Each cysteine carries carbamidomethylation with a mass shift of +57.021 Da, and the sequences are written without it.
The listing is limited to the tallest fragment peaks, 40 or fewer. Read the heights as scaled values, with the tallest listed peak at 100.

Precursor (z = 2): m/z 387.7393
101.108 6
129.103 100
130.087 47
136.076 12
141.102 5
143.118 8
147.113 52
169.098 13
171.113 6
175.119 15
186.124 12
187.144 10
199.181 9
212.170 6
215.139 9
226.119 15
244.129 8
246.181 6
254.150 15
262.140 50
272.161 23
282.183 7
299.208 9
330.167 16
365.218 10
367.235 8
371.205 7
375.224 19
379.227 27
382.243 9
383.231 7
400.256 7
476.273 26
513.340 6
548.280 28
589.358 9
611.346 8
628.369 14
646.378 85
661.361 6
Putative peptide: KGITIDK
Match confidence: high, 99%
Chemical formula: C34H63N9O11
Calculated monoisotopic mass: 773.4647 Da
Precursor error: -0.8 ppm
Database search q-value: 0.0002
Protein match: Ferrous iron transport protein B (feoB, Q18C39)
Fragment ions:
* 147.113 = y_1
* 262.140 = y_2
* 375.224 = y_3
* 476.273 = y_4
* 589.358 = y_5
* 646.378 = y_6
* 186.124 = b_2
* 299.208 = b_3
* 400.256 = b_4
* 513.340 = b_5
* 628.369 = b_6
* 129.103 = y_1-H2O
* 130.087 = y_1-NH3
* 244.129 = y_2-H2O
* 169.098 = b_2-NH3
* 282.183 = b_3-NH3
* 382.243 = b_4-H2O
* 383.231 = b_4-NH3
* 611.346 = b_6-NH3
* 101.108 = a_1
* 379.227 = precursor-NH3++
* 143.118 = internal GI-CO
* 171.113 = internal GI
* 187.144 = internal IT-CO
* 215.139 = internal IT
* 254.150 = internal GIT-H2O
* 272.161 = internal GIT
* 330.167 = internal TID

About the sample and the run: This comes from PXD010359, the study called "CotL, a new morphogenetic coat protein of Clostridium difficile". The specimen is from Clostridioides difficile 630. Proteins were proteolysed with trypsin. Spectra were recorded on Q Exactive HF using HCD fragmentation.